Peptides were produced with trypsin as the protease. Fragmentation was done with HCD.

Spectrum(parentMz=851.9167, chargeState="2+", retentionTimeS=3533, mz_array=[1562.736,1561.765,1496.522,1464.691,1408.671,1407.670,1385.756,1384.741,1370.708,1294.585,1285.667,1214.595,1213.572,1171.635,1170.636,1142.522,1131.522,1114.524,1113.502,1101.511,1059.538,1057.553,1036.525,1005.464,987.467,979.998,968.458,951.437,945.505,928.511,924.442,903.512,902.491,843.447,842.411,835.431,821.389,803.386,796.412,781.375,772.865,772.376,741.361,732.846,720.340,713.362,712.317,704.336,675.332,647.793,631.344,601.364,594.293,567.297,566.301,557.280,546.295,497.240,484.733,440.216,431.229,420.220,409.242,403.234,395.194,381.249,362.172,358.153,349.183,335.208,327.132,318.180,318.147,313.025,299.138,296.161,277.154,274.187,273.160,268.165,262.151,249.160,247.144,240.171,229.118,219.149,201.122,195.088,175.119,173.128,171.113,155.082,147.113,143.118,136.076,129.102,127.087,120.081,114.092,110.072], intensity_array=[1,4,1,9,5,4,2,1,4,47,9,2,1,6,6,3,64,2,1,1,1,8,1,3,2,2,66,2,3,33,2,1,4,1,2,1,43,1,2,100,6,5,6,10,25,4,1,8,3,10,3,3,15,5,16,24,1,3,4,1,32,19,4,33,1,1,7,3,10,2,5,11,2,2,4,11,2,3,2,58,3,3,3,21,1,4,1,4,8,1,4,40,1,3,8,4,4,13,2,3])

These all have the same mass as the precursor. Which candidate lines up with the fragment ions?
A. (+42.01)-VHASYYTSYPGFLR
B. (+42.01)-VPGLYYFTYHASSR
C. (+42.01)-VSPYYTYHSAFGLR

B = (+42.01)-VPGLYYFTYHASSR. The counts of b and y ions that match are 5 for A, 19 for B and 5 for C.

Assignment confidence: almost certain
Explained peaks:
* 175.119 = y1
* 262.151 = y2
* 349.183 = y3
* 420.220 = y4
* 557.280 = y5
* 720.340 = y6
* 821.389 = y7
* 968.458 = y8
* 484.733 = y8²⁺
* 1131.522 = y9
* 1294.585 = y10
* 647.793 = y10²⁺
* 1407.670 = y11
* 704.336 = y11²⁺
* 1464.691 = y12
* 732.846 = y12²⁺
* 781.375 = y13²⁺
* 296.161 = b3
* 409.242 = b4
* 803.386 = y7-H2O
* 951.437 = y8-NH3
* 1113.502 = y9-H2O
* 772.376 = y13-H2O²⁺
* 772.865 = y13-NH3²⁺
* 114.092 = a1
* 268.165 = a3
* 381.249 = a4
* 127.087 = int PG-CO
* 143.118 = int GL-CO
* 155.082 = int PG
* 171.113 = int GL
* 249.160 = int LY-CO
* 277.154 = int LY
* 299.138 = int YY-CO
* 327.132 = int YY
* 431.229 = int PGLY
* 440.216 = int LYY
* 497.240 = int GLYY
* 594.293 = int PGLYY
* 741.361 = int PGLYYF
* 110.072 = immonium H
* 120.081 = immonium F
* 136.076 = immonium Y
* 1408.671 = y11+i